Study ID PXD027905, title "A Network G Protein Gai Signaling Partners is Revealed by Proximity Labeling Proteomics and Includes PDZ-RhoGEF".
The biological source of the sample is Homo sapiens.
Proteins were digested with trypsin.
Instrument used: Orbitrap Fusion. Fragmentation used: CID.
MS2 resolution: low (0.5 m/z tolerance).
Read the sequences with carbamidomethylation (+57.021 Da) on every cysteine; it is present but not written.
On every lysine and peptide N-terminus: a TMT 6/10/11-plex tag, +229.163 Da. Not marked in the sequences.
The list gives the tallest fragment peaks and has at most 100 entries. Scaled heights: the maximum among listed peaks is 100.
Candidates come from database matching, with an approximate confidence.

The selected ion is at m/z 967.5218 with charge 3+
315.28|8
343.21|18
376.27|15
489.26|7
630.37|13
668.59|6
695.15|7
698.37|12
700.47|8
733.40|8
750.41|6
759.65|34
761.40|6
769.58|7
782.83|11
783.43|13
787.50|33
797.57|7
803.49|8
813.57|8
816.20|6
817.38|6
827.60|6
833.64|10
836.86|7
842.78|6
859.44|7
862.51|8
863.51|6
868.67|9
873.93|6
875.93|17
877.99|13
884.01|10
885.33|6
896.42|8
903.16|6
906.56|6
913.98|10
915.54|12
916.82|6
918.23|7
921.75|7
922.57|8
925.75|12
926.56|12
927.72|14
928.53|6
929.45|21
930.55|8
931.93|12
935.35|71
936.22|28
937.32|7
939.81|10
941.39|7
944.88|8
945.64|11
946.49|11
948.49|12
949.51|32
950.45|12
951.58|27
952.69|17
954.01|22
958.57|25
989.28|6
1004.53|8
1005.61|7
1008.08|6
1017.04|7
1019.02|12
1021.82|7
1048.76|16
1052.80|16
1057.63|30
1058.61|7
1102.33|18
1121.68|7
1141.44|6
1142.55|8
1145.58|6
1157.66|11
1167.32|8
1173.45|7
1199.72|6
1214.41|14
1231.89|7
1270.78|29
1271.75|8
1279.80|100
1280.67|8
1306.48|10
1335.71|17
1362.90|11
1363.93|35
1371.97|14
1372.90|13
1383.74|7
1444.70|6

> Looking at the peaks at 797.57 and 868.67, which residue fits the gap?
Measured gap 71.10 versus residue mass 71.04: a match to alanine (A).

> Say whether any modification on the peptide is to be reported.
No reportable modification.

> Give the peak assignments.
700.47 y(6), 787.50 y(7), 630.37 y(9)^2, 759.65 y(11)^2, 918.23 y(14)^2, 1017.04 y(16)^2, 1052.80 y(17)^2, 1102.33 y(18)^2, 1279.80 y(21)^2, 343.21 b(1), 698.37 b(4), 797.57 b(5), 868.67 b(6), 1383.74 b(11), 1057.63 b(15)^2, 1214.41 b(18)^2, 1306.48 b(20)^2, 1363.93 b(21)^2, 1270.78 y(21)-H2O^2, 951.58 b(7)-H2O, 315.28 a(1), 1048.76 b(15)-H2O^2 or b(8)-H2O, 1157.66 b(17)^2 or y(19)-H2O^2, 952.69 b(7)-H2O M+1

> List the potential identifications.
  LPEEVATPTTDEEKDSLIAIDR (confidence 0.99)